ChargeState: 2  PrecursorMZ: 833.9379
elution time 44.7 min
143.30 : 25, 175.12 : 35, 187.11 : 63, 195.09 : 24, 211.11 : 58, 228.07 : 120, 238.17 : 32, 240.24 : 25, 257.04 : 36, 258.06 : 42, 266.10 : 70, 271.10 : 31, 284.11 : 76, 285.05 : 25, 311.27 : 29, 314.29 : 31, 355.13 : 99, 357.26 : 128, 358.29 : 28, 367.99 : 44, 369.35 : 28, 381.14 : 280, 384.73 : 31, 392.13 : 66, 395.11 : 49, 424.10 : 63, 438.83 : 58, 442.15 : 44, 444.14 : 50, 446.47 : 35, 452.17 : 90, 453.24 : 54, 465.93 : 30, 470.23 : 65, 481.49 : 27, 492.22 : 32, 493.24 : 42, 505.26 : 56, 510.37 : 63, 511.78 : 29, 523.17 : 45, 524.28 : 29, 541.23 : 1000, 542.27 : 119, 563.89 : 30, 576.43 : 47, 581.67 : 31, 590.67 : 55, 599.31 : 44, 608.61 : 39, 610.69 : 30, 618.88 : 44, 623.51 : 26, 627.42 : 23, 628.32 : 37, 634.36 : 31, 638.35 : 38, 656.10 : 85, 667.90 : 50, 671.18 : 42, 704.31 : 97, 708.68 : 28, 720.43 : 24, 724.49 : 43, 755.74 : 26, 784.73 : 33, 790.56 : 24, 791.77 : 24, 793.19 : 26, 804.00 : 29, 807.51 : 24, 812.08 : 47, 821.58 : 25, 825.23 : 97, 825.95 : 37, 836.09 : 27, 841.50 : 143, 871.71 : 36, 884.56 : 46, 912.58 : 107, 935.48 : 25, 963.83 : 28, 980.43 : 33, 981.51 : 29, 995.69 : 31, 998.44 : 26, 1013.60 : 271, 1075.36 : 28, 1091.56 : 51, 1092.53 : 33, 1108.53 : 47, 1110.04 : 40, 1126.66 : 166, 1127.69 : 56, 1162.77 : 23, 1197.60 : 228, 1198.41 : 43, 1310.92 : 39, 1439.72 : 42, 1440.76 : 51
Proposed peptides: {"VQELALTAHQALGC(cam)R": "99%"}
Modifications: carbamidomethylation on C14
Formula: C70H119N23O22S
Calculated monoisotopic mass: 1665.8621 Da
Source protein: D-alanine--D-alanine ligase (ddl, A9VWV8)
Residues the ladder does not order: V1-Q2, G13-C14
Annotation: 541.23 b5, 1013.60 y9, 1197.60 y11, 1126.66 y10, 841.50 y7, 357.26 b3, 228.07 b2, 542.27 b5 isotope, 912.58 y8, 825.23 p-H2O 2+, 704.31 y6, 452.17 b4-H2O, 656.10 y12 2+, 392.13 y3, 470.23 b4, 211.11 b2-NH3, 505.26 y4, 1127.69 y10 isotope, 1091.56 b10, 1108.53 y10-H2O, 576.43 y5, 1198.41 y11 isotope, 1439.72 y13, 175.12 y1, 1092.53 b10 isotope, 358.29 b3 isotope

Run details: The sample under study is from Methylorubrum extorquens PA1. Sample details: strain: PA1; material: bacterial cells. The proteins were cleaved with trypsin. Spectra were recorded on Orbitrap Fusion using HCD fragmentation. Fragment masses are of low resolution, good to about 0.5 m/z.